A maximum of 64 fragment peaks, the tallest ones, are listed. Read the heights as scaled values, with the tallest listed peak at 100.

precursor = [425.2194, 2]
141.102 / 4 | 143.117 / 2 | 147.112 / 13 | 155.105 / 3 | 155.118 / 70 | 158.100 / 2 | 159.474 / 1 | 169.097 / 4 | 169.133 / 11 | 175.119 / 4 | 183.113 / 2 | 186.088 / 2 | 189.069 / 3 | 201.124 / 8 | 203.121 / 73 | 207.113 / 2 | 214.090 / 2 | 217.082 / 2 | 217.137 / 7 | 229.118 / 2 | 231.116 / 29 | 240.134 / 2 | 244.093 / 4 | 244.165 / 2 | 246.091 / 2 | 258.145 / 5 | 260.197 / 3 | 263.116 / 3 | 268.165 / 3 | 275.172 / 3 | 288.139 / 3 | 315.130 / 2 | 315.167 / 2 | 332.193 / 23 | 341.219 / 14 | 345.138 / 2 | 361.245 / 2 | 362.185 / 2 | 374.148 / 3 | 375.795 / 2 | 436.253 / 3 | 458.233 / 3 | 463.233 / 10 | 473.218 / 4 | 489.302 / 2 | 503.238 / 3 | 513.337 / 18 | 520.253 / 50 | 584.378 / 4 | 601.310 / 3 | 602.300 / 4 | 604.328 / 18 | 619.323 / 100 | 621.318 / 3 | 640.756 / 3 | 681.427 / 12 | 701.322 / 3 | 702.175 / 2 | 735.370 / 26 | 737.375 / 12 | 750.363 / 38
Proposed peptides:
- VMVGMGQK 0.99
Mods: none; Formula: C35H64N10O10S2; Intensity explained: 56%; Backbone bonds with an ion: 7 of 7; Precursor neutral mass: 848.424 Da; Termini: one end was not made by the enzyme; Residues the ladder does not order: none
Ion assignments:
| m/z | ion |
|---|---|
| 147.11 | y1 |
| 186.09 | internal-GQ |
| 189.07 | internal-GM |
| 203.12 | a2 |
| 231.12 | b2 |
| 246.09 | internal-GMG |
| 258.15 | y2-NH3 |
| 275.17 | y2 |
| 288.14 | internal-MVG |
| 315.17 | y3-NH3 |
| 332.19 | y3 |
| 374.15 | internal-GMGQ |
| 463.23 | y4 |
| 520.25 | y5 |
| 602.30 | y6-NH3 |
| 619.32 | y6 |
| 750.36 | y7 |

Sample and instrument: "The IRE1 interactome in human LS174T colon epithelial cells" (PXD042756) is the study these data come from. Organism(s): Homo sapiens. Conditions of this sample: strain: LS174T; material: colon epithelial cell line. Enzyme: trypsin. The peptides were measured on Q Exactive. Fragment m/z values are singly charged equivalents where a charge could be assigned, and as recorded otherwise.